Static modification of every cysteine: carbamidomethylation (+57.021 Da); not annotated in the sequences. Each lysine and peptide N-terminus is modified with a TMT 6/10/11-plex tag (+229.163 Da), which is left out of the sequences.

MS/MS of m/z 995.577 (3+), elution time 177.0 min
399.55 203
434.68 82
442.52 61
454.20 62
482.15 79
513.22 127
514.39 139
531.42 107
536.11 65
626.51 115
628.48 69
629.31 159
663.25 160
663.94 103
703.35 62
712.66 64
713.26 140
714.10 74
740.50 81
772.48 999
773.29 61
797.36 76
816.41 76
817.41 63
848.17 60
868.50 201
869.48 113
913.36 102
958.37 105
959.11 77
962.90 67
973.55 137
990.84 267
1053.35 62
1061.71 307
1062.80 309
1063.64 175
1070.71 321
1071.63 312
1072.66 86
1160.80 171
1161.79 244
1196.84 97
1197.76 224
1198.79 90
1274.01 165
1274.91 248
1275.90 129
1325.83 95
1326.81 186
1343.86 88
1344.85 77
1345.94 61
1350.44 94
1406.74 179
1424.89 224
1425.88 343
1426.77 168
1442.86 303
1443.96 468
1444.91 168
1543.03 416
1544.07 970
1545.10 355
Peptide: VLALNGASDWSVPTALVAPLHELLLR 99%
Calculated mass: 2983.7062 Da
Intensity explained: 36%
Backbone bonds with an ion: 12 of 25
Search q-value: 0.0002
Source protein: Uncharacterized protein (PAPYR_6508, A0ABQ8UHC5)
Residues whose order the peaks leave open: V1-L2, A3-L4, S8-D9, W10-S11, P13-A15, A18-E22, L23-R26
Annotation: y14 at 1543.03; b12-NH3 at 1425.88; b9 at 1070.71; y9 at 1061.71; b12 at 1442.86; b12-H2O at 1424.89; b6++ at 399.55; b7 at 868.50; b11-NH3 or y12-H2O at 1326.81; y10 at 1160.80; b12-NH3 iso1 at 1426.77; y11 at 1274.01; y4 at 514.39; b4 at 626.51; b7 iso1 at 869.48; y9++ at 531.42; y17++ at 958.37; b16++ at 913.36; b11-H2O at 1325.83; b11 at 1343.86; b5 at 740.50; b17++ at 962.90; a5 at 712.66; b2 at 442.52

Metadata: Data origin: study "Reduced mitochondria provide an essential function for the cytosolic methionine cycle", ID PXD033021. organism=Paratrimastix pyriformis. Recorded for this sample: material: cells; tmt channels: differential centrifugation subcellular fractions (LOPIT). Proteins were subjected to digestion with trypsin. Fragment spectra were generated by CID and measured on Orbitrap Fusion. Fragment m/z values are accurate only to about 0.5.